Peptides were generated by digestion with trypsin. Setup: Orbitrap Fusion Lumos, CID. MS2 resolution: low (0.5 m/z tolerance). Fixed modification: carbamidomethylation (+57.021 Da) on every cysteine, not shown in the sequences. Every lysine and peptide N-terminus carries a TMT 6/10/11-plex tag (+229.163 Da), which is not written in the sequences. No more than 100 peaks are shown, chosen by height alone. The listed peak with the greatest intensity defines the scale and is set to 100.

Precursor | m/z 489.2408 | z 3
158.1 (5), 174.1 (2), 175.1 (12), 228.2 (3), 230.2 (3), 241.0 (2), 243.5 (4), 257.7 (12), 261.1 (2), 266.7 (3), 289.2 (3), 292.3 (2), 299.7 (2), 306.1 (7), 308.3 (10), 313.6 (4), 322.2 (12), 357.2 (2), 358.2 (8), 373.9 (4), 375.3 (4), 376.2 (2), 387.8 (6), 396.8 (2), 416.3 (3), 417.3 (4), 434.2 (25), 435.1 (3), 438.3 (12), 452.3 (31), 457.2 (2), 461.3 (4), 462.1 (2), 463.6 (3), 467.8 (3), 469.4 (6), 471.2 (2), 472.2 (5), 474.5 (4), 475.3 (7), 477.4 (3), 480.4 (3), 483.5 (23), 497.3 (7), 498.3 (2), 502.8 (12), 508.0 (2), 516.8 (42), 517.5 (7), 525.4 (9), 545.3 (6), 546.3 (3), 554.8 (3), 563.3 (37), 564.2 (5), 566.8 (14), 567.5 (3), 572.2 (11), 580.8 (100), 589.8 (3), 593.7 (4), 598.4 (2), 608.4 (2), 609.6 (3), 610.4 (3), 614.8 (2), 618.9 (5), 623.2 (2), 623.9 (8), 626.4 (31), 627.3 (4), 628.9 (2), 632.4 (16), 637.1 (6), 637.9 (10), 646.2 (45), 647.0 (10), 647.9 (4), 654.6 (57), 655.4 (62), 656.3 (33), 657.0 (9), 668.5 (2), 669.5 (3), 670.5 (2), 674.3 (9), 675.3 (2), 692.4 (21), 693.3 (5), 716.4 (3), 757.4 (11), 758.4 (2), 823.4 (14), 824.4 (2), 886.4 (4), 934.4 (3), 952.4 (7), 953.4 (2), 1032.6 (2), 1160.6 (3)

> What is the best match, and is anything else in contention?
QREMEEQMR (99%)

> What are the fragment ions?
[(175.1, "y1"), (306.1, "y2"), (434.2, "y3"), (563.3, "y4"), (692.4, "y5"), (823.4, "y6"), (952.4, "y7"), (554.8, "y8++"), (358.2, "b1"), (257.7, "b2++"), (322.2, "b3++"), (387.8, "b4++"), (452.3, "b5++"), (1032.6, "b6"), (516.8, "b6++"), (1160.6, "b7"), (580.8, "b7++"), (646.2, "b8++"), (158.1, "y1-NH3"), (289.2, "y2-NH3"), (417.3, "y3-NH3"), (545.3, "y4-H2O"), (674.3, "y5-H2O"), (934.4, "y7-H2O"), (497.3, "b2-NH3"), (626.4, "b3-NH3"), (757.4, "b4-NH3"), (483.5, "precursor-H2O+++"), (435.1, "y3 M+1"), (498.3, "b2-NH3 M+1"), (564.2, "y4 M+1"), (627.3, "b3-NH3 M+1"), (693.3, "y5 M+1"), (758.4, "b4-NH3 M+1"), (824.4, "y6 M+1"), (953.4, "y7 M+1")]

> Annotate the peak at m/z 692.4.
m/z 692.4 is assigned as y5, that is, the last 5 residues (EEQMR), charge 1+.

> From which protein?
Splicing factor, proline- and glutamine-rich (SFPQ, P23246), residues 582 to 590.

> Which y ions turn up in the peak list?
y1, y2, y3, y4, y5, y6, y7 and y8.

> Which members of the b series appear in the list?
b1, b2, b3, b4, b5, b6, b7 and b8.